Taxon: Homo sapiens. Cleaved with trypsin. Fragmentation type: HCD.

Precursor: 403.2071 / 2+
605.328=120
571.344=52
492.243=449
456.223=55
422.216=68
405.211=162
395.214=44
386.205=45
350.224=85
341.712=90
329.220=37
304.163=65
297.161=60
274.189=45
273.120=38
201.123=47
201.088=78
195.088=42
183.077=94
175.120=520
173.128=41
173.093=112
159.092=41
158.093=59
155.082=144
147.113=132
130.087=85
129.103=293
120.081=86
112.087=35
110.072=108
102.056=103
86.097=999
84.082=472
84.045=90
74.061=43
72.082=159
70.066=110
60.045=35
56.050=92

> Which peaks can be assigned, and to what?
{"175.120": "y1 +R", "304.163": "y2 +E", "405.211": "y3 +T", "492.243": "y4 +S", "605.328": "y5 +L", "201.088": "b2 +EA", "158.093": "y1-NH3", "183.077": "b2-H2O", "102.056": "a1", "173.093": "a2", "173.128": "int LS-CO", "201.123": "int LS", "60.045": "imm(S)", "74.061": "imm(T)", "84.045": "imm(E-H2O)", "86.097": "imm(L/I)", "112.087": "imm(R-NH3)"}

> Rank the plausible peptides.
EALSTER
How sure: 99%

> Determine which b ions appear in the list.
b2.

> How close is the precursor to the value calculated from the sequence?
Theoretical m/z = 403.2061, thus error = +2.4 ppm.